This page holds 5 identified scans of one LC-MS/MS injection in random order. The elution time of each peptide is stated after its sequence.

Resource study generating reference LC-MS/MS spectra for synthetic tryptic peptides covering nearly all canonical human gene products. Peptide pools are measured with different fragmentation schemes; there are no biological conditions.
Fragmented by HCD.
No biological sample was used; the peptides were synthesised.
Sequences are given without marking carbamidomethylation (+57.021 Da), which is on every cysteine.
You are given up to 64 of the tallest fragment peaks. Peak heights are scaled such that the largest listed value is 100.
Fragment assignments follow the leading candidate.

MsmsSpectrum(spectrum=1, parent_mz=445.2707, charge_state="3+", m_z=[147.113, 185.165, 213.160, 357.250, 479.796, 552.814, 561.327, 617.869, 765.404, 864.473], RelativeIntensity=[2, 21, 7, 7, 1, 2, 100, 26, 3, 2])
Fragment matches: {"y1": 147.11, "a2": 185.17, "b2": 213.16, "y3": 357.25, "y8²⁺": 479.80, "y9-NH3²⁺": 552.81, "y9²⁺": 561.33, "y10²⁺": 617.87, "b7": 864.47}
Best candidate: VIYRFNAIPIK
Confidence in the match: firm, 99%
RT (min): 38.5

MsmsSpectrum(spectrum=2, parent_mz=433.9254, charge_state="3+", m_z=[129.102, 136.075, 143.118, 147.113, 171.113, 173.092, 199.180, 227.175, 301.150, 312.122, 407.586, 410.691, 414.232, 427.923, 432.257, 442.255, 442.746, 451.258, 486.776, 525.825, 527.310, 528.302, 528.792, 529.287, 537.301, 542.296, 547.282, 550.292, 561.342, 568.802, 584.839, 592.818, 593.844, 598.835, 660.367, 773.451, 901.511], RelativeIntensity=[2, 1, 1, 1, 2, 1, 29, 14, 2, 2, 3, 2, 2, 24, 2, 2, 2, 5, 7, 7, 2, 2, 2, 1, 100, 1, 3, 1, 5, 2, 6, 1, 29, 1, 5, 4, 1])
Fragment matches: {"y1-H2O": 129.10, "y1": 147.11, "int. TA": 173.09, "a2": 199.18, "b2": 227.18, "int. TAQ": 301.15, "int. LTAQ": 414.23, "prec-H2O³⁺": 427.92, "y3": 432.26, "y7-H2O²⁺": 442.26, "y7-NH3²⁺": 442.75, "y7²⁺": 451.26, "y8²⁺": 486.78, "y9-NH3²⁺": 528.79, "y9²⁺": 537.30, "y4": 547.28, "y10-H2O²⁺": 584.84, "y10²⁺": 593.84, "y5": 660.37, "y6": 773.45, "y7": 901.51}
Best candidate: LLTAQILDREK
Confidence in the match: firm, 99%
RT (min): 33.8

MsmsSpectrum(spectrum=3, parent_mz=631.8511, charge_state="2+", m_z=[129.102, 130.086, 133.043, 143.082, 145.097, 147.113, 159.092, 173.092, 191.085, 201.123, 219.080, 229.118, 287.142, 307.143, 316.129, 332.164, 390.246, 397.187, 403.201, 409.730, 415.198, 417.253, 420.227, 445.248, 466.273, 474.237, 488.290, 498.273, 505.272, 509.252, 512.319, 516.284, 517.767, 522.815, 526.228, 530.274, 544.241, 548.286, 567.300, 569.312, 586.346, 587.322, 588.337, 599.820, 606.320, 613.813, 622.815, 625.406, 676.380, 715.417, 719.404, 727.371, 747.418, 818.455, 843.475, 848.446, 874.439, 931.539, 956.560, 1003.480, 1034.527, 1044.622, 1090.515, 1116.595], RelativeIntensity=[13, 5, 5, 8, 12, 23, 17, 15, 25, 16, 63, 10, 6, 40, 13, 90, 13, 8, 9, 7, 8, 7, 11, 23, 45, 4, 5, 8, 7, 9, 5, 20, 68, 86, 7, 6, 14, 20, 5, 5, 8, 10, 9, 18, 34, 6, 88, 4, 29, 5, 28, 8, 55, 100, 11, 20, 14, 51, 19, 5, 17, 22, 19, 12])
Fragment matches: {"y1-H2O": 129.10, "y1-NH3": 130.09, "Imm-C(cam)": 133.04, "int. AA": 143.08, "y1": 147.11, "a2": 191.09, "b2": 219.08, "y2": 307.14, "b3": 332.16, "y3-NH3": 403.20, "y7²⁺": 409.73, "a4": 417.25, "y3": 420.23, "b4": 445.25, "y8²⁺": 466.27, "a5": 488.29, "b5-H2O": 498.27, "b5": 516.28, "y9²⁺": 522.82, "y4-H2O": 530.27, "y4": 548.29, "b6-H2O": 569.31, "b6": 587.32, "y10²⁺": 588.34, "y5": 676.38, "b7": 715.42, "y6": 747.42, "y7": 818.46, "b8": 843.48, "y8": 931.54, "b9": 956.56, "y9": 1044.62, "b10": 1116.60}
Best candidate: SMLLAAKQICK
Confidence in the match: firm, 99%
RT (min): 28.9

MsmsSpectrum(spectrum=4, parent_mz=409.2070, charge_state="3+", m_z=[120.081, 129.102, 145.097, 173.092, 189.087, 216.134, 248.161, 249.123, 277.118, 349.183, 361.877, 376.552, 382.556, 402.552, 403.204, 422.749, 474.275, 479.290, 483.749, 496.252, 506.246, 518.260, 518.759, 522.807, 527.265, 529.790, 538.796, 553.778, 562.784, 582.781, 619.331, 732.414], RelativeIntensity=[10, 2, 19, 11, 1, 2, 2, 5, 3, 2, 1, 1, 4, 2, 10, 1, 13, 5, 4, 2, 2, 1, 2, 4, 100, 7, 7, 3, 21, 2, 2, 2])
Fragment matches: {"Imm-F": 120.08, "a2": 145.10, "b2": 173.09, "y3": 349.18, "prec-H2O³⁺": 403.20, "y8²⁺": 483.75, "y4": 496.25, "y9-H2O²⁺": 518.26, "y9-H2O²⁺ M+1": 518.76, "y9²⁺": 527.27, "y10-H2O²⁺": 553.78, "y10²⁺": 562.78}
Best candidate: TASARGWFSSR
Confidence in the match: firm, 99%
RT (min): 27.1

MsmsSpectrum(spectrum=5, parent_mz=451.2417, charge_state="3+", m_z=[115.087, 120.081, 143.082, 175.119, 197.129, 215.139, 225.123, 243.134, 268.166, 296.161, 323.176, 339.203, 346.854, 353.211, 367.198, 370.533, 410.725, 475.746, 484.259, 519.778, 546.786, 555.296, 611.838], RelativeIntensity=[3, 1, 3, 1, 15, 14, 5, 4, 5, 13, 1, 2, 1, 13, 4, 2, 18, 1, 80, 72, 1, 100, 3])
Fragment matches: {"int. AA-CO": 115.09, "Imm-F": 120.08, "int. AA": 143.08, "y1": 175.12, "a2": 215.14, "b2-H2O": 225.12, "b2": 243.13, "b3-H2O": 296.16, "y8³⁺": 346.85, "y5²⁺": 353.21, "b4-H2O": 367.20, "y9³⁺": 370.53, "y6²⁺": 410.73, "y7-NH3²⁺": 475.75, "y7²⁺": 484.26, "y8²⁺": 519.78, "y9-NH3²⁺": 546.79, "y9²⁺": 555.30, "y10²⁺": 611.84}
Best candidate: ELAAFDNLFRR
Confidence in the match: firm, 99%
RT (min): 45.6